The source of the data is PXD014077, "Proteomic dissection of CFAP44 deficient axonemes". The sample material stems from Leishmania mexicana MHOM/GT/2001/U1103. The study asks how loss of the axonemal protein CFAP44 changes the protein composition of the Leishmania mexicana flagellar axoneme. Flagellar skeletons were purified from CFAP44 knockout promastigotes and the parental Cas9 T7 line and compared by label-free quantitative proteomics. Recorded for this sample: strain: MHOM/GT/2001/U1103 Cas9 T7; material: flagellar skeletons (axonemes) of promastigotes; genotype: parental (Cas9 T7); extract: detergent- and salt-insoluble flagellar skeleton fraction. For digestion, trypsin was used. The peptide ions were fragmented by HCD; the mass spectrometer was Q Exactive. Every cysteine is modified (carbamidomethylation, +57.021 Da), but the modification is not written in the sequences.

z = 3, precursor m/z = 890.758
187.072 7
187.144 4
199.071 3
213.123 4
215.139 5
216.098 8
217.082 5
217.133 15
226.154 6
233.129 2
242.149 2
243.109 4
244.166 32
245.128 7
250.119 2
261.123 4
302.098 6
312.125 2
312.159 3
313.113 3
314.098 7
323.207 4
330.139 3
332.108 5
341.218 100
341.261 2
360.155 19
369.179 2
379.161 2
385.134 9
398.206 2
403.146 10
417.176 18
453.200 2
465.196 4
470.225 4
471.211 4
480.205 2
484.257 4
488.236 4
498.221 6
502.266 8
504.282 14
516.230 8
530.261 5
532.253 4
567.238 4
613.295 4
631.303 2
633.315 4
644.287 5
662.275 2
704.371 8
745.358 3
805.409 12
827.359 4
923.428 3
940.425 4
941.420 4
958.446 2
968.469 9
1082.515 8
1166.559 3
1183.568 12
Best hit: ADDTLQNSLPFDGITNYTAEYPPK (almost certain)
PTMs: none
Molecular formula: C119H176N28O42
Monoisotopic mass: 2669.2497 Da
Explained intensity: 82%
Bonds covered: 13 of 23
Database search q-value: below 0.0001
Neutral mass: 2669.252 Da
Order not shown by the fragments: A1-D2, N7-L9, P10-I14, T18-E20, P23-K24
Peak annotations: 187.072: b2, 187.144: int. TL-28, 199.071: int. DT-18, 215.139: int. TL, 216.098: int. TN, 217.082: int. DT, 217.133: int. PF-28, 226.154: y2-18, 233.129: int. YP-28, 242.149: int. LQ, 243.109: int. QN, 244.166: y2, 245.128: int. PF, 261.123: int. YP, 302.098: b3, 314.098: int. DDT-18, 323.207: y3-18, 330.139: int. QNS, 332.108: int. DDT, 341.218: y3, 360.155: int. PFD, 379.161: int. TNY, 385.134: b4-18, 403.146: b4, 417.176: int. PFDG, 465.196: int. YTAE, 488.236: a5, 498.221: b5-18, 504.282: y4, 516.230: b5, 530.261: int. PFDGI, 644.287: b6, 805.409: y7, 827.359: b8-18, 941.420: b9-17, 958.446: b9, 968.469: y8, 1082.515: y9, 1183.568: y10